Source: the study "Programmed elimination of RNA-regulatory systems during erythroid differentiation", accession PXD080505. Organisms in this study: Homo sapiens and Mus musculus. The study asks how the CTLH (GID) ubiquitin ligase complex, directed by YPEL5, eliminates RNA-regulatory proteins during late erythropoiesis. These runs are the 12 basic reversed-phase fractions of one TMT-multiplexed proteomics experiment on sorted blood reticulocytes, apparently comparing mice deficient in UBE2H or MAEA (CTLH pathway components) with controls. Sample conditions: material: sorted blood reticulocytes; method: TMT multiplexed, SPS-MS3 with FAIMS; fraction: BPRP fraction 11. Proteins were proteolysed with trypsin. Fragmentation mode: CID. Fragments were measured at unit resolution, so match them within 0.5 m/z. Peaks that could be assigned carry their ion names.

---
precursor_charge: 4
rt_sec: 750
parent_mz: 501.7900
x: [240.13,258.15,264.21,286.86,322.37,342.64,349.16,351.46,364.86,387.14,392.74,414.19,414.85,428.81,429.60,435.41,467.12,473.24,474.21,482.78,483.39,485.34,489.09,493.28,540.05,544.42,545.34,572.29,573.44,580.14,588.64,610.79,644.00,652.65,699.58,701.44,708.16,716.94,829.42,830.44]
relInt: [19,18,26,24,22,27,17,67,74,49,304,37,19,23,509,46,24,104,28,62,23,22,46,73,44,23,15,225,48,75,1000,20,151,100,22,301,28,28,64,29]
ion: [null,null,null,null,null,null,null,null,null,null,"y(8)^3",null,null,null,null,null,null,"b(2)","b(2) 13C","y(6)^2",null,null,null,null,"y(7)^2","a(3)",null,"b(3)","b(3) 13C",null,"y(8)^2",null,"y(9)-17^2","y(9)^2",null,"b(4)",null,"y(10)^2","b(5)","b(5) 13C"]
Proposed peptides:
  (+229.16)-ENVEQPNHVPVK(+229.16)R, probability 99%
Modified residues: a TMT 6/10/11-plex tag on the N-terminus and a TMT 6/10/11-plex tag on K12
Molecular formula: C82[13C]8H148N24[15N]2O25
Monoisotopic mass: 2003.1318 Da
Precursor error: -0.5 ppm
Explained intensity: 65%
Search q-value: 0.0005
Protein: Inactive phospholipase C-like protein 2 (Plcl2, Q8K394)
Position in protein: 600-612
Taxon: Mus musculus